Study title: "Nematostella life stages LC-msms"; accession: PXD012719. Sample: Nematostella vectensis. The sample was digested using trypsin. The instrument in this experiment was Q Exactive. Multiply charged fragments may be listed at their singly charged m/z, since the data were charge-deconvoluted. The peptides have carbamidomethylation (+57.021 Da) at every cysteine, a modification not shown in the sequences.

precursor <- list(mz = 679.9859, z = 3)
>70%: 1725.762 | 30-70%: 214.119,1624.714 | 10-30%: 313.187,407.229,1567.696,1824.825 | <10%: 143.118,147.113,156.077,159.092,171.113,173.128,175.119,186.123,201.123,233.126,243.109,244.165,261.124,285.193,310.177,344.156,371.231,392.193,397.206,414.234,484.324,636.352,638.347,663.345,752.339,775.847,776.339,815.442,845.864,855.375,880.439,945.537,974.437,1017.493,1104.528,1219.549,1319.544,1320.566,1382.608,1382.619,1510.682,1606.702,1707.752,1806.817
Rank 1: (+43.01)-GLVTGGQYDSHKGCQPYK (very likely)
Share of listed intensity explained: 86%
Cleavages seen: 14 of 17
Protein match: Peptidase C1A papain C-terminal domain-containing protein (NEMVEDRAFT_v1g191860, A7SNX0)
Organism: Nematostella vectensis
Observed mass: 2036.936 Da
Residues the ladder does not order: G1-L2, G13-Q15
Assignments:
1725.762: y15
1624.714: y14
214.119: b2
1824.825: y16
407.229: y3
1567.696: y13
313.187: b3
752.339: y6
1707.752: y15-18
1104.528: y9
186.123: a2
285.193: a3
201.123: internal VT
1219.549: y10
880.439: y7
1382.619: y11
1806.817: y16-18
1606.702: y14-18
414.234: b4
233.126: internal PY-28
344.156: internal TGGQ
147.113: y1
1017.493: y8
243.109: internal GGQ
310.177: y2
1510.682: y12
173.128: internal VT-28
775.847: y13-17(2+)
371.231: internal LVTG
261.124: internal PY